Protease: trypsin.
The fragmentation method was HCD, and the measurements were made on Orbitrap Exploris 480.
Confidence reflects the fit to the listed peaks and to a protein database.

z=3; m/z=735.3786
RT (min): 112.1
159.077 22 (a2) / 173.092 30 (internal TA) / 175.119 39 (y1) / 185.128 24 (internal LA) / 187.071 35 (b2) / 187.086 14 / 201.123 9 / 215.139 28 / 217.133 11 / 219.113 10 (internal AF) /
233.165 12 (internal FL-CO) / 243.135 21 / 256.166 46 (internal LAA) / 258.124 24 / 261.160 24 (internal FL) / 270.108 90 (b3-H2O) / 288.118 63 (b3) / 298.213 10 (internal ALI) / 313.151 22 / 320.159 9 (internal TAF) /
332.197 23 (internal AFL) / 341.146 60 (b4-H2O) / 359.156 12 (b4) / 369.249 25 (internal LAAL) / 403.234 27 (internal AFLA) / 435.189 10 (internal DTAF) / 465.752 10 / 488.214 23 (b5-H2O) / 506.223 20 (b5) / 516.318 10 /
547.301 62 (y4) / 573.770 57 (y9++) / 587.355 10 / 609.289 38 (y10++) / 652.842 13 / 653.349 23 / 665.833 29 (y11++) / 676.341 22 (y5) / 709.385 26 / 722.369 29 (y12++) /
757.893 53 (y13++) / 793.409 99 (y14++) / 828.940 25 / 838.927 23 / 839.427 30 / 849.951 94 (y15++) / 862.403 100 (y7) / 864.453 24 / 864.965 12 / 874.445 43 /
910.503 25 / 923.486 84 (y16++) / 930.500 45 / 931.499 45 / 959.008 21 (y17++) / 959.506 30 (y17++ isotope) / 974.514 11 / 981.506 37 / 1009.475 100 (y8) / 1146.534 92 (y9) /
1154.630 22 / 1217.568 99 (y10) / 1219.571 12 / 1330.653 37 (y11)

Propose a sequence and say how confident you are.
ADTAFLAALIAHFGEEPFQR [confident]

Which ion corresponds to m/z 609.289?
m/z: 609.289 | Ion: y10++ | Description: the last 10 residues (AHFGEEPFQR), charge 2+

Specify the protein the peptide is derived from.
Uncharacterized protein (Pden_3686, A1B8A9), residues 47 to 66.

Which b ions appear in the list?
b2, b3, b4 and b5.

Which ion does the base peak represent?
It is y7 at m/z 862.403: the last 7 residues (GEEPFQR), charge 1+.